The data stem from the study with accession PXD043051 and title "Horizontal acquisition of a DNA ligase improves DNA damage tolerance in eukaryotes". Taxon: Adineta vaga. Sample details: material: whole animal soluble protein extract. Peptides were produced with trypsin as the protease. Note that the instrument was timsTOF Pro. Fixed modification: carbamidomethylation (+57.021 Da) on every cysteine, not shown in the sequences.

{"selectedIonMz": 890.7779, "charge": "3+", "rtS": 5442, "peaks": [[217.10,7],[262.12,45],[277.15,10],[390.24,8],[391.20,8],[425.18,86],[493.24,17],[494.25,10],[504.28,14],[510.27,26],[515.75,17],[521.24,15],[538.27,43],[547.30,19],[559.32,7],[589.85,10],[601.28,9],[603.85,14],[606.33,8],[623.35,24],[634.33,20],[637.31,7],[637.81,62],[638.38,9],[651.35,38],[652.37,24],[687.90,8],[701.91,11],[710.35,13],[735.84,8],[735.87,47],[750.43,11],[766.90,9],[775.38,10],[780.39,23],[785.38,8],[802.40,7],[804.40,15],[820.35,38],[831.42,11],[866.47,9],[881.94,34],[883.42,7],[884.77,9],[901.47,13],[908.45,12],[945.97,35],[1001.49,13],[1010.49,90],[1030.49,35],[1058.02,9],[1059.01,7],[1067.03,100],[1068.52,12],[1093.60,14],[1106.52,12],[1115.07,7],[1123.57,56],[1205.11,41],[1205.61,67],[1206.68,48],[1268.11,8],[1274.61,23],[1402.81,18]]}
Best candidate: FNYLLEQTEIFSHFVQDGQLNK
Probability: 98%
Other possibilities: none
PTMs: none | Formula: C123H180N30O37 | Calculated mass: 2669.3126 Da | Precursor error: -0.3 ppm | Share of listed intensity explained: 61% | Backbone bonds with an ion: 12 of 21 | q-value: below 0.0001 | Measured neutral mass: 2669.312 Da
Assigned peaks: b(2) (262.12); YL internal (277.15); YLL internal (390.24); NYL internal (391.20); b(3) (425.18); NYLL internal (504.28); a(4) (510.27); b(4)-NH3 (521.24); b(4) (538.27); y(5) (559.32); a(5) (623.35); b(5)-NH3 (634.33); b(5) (651.35); y(12) 2+ (710.35); y(13) 2+ (766.90); b(6) (780.39); y(7)-NH3 (785.38); y(7) (802.40); y(14) 2+ (831.42); y(15) 2+ (881.94); parent-H2O 3+ (884.77); y(8) (901.47); b(7) (908.45); y(16) 2+ (945.97); y(17)-H2O 2+ (1001.49); y(17) 2+ (1010.49); y(18)-H2O 2+ (1058.02); y(18) 2+ (1067.03); y(19) 2+ (1123.57); y(20) 2+ (1205.11); y(20) 2+ 13C (1205.61)